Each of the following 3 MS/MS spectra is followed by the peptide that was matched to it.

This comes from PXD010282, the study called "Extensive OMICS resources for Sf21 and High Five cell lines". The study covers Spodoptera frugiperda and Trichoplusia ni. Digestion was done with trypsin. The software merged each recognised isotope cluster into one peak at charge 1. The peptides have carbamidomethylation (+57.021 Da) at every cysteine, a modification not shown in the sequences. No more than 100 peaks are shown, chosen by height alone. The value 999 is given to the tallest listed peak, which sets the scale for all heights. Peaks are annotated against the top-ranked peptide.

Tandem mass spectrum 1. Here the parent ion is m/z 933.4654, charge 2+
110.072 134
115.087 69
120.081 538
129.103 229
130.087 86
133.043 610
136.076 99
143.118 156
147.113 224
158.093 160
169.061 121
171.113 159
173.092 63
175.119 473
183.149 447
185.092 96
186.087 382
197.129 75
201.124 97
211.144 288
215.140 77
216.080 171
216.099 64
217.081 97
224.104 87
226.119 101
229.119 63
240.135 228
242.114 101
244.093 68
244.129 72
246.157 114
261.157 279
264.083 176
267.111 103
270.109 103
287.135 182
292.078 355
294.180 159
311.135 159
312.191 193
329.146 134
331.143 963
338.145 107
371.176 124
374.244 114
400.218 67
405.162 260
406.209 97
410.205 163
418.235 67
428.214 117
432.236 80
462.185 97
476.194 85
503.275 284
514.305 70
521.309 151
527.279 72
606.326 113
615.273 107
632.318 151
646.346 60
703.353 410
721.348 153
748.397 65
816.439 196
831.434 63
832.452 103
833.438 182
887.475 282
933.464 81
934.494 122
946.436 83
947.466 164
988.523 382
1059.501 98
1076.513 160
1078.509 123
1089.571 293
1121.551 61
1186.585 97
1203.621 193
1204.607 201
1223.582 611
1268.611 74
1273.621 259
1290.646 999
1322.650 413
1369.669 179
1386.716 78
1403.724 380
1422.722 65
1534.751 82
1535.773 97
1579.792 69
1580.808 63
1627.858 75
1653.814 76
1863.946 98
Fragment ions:
ion	m/z
y(1)	147.113
y(2)	261.157
y(3)	374.244
y(4)	521.309
y(9)	1121.551
y(10)	1268.611
y(11)	1369.669
y(13)	1579.792
b(2)	186.087
b(3)	287.135
y(1)-H2O	129.103
y(1)-NH3	130.087
y(2)-NH3	244.129
y(8)-H2O	988.523
b(2)-NH3	169.061
b(3)-NH3	270.109
a(2)	158.093
prec(2+)	933.464
immonium F	120.081
y(13) isotope	1580.808
Peptide matches:
  NATPLTFDENELFLNK, near certain, 98%
Probable co-eluting peptide: AVCMLSNTTAIAEAWAR (2+, m/z 932.96): b(2) 171.113, y(1) 175.119, y(2) 246.157, b(3) 331.143, y(3) 432.236, b(4) 462.185, y(4) 503.275, y(5) 632.318, y(6) 703.353, y(7) 816.439, y(8) 887.475, y(10) 1089.571, y(11) 1203.621, y(12) 1290.646, y(13) 1403.724

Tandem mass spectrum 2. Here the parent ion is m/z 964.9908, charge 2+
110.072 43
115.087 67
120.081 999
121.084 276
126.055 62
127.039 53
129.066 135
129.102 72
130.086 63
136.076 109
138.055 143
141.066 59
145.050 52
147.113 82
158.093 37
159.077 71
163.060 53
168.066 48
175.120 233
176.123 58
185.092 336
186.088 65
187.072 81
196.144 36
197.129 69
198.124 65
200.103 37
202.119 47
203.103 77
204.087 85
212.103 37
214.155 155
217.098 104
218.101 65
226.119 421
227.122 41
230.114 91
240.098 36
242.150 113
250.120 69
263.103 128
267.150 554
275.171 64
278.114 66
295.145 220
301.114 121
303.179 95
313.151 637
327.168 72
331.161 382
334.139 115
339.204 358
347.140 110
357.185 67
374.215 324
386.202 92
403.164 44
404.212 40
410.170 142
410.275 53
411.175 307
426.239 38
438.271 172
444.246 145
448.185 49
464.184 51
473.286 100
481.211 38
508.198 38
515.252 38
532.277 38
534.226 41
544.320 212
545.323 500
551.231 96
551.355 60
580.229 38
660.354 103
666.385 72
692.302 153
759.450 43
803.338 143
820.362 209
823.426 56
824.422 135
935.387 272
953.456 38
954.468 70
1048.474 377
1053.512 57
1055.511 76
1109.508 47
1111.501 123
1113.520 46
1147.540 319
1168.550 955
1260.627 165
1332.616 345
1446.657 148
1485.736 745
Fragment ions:
ion	m/z
y(1)	147.113
y(2)	275.171
y(3)	404.212
y(4)	532.277
y(5)	692.302
y(6)	820.362
y(7)	935.387
y(8)	1048.474
y(9)	1147.540
y(10)	1260.627
y(12)	1485.736
b(2)	203.103
b(3)	331.161
b(4)	444.246
y(1)-H2O	129.102
y(1)-NH3	130.086
y(3)-H2O	386.202
y(6)-NH3	803.338
b(2)-H2O	185.092
b(3)-H2O	313.151
b(4)-H2O	426.239
QLP internal	339.204
PQLV internal	438.271
PQLVL internal	551.355
PQLVLD internal	666.385
Peptide matches:
  TTQLPQLVLDQCQEQK, near certain, 99%

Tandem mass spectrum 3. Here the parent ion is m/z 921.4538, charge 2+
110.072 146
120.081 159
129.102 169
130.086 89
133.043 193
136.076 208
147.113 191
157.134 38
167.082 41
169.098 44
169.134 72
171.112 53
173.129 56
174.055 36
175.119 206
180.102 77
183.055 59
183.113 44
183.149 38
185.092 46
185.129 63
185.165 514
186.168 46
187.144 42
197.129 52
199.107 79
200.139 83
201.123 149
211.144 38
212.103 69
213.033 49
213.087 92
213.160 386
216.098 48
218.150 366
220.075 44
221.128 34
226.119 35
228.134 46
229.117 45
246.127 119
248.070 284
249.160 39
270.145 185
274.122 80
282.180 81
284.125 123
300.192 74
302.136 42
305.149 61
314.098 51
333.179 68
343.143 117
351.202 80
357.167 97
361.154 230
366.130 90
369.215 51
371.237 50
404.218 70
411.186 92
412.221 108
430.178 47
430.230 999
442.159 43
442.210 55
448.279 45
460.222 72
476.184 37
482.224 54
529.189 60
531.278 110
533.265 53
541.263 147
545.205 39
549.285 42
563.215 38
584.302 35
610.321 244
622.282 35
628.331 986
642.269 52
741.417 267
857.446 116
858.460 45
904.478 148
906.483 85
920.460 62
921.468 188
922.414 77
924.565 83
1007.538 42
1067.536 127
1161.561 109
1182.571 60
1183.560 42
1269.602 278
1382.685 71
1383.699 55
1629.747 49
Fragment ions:
ion	m/z
y(1)	147.113
y(2)	218.150
y(3)	333.179
y(4)	430.230
y(5)	531.278
y(6)	628.331
y(7)	741.417
y(8)	904.478
y(9)	1067.536
y(10)	1182.571
y(11)	1269.602
y(12)	1382.685
y(14)	1629.747
b(2)	213.160
b(3)	300.192
b(4)	460.222
y(1)-H2O	129.102
y(1)-NH3	130.086
y(2)-H2O	200.139
y(2)-NH3	201.123
y(4)-H2O	412.221
y(6)-H2O	610.321
b(3)-H2O	282.180
b(4)-H2O	442.210
a(2)	185.165
PT-CO internal	171.112
LP-CO internal	183.149
PD-CO internal	185.092
PT internal	199.107
LP internal	211.144
PD internal	213.087
SC-CO internal	220.075
CL-CO internal	246.127
SC internal	248.070
CL internal	274.122
PDA internal	284.125
LSC-H2O internal	343.143
LSC internal	361.154
SDY internal	366.130
PTPD internal	411.186
DYY internal	442.159
CLSD internal	476.184
PTPDA internal	482.224
immonium C(cam)	133.043
immonium Y	136.076
a(2) isotope	186.168
y(12) isotope	1383.699
Peptide matches:
  VLSCLSDYYLPTPDAK, near certain, 99%